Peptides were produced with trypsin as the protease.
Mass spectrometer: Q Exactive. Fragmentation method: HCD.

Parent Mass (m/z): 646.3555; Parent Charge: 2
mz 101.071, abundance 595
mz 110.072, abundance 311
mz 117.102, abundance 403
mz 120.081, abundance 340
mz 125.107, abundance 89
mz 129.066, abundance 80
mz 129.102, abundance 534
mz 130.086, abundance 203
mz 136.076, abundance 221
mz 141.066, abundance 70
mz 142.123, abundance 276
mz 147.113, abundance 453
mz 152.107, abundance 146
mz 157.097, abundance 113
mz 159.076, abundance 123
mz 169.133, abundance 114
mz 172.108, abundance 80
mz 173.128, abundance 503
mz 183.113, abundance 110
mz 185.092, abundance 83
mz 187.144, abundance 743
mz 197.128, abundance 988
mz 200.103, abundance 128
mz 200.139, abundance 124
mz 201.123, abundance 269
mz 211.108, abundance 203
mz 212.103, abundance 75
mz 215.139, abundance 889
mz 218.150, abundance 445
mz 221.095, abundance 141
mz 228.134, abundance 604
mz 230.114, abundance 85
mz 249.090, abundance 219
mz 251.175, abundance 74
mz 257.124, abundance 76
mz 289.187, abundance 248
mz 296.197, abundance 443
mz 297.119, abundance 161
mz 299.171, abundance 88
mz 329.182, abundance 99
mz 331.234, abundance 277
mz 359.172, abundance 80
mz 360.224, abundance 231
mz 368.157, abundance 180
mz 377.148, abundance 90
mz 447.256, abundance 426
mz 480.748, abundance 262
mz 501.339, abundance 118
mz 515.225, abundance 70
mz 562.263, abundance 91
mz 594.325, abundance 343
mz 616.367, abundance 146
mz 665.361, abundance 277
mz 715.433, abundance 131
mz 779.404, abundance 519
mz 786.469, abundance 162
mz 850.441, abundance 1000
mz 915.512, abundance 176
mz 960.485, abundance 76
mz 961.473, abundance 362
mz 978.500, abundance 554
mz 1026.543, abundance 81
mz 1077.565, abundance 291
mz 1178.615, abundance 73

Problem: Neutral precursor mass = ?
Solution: 1290.696 Da, which is the difference m/z − 1.00728 multiplied by 2.

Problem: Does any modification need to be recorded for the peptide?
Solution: Modifications to report: none.

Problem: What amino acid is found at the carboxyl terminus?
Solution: Lysine, symbol K.

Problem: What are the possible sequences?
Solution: LTVQANAFSAAAK
ID confidence: 0.99
Other candidates: none

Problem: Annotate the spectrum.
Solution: 147.113: y1 | 218.150: y2 | 289.187: y3 | 360.224: y4 | 447.256: y5 | 594.325: y6 | 665.361: y7 | 779.404: y8 | 850.441: y9 | 978.500: y10 | 1077.565: y11 | 1178.615: y12 | 215.139: b2 | 129.102: y1-H2O | 130.086: y1-NH3 | 200.139: y2-H2O | 201.123: y2-NH3 | 960.485: y10-H2O | 961.473: y10-NH3 | 480.748: y10-H2O(2+) | 197.128: b2-H2O | 296.197: b3-H2O | 187.144: a2 | 141.066: int. SA-H2O | 159.076: int. SA | 172.108: int. QA-CO | 200.103: int. QA | 212.103: int. SAA-H2O | 228.134: int. VQ | 230.114: int. SAA | 257.124: int. ANA | 299.171: int. VQA | 329.182: int. TVQ | 101.071: Q immonium | 120.081: F immonium
Further peaks fit a co-eluting peptide: M(+15.99)TQEAVDGILAK (2+), giving 249.090: b2 | 331.234: y3 | 377.148: b3 | 501.339: y5 | 616.367: y6 | 715.433: y7 | 786.469: y8 | 915.512: y9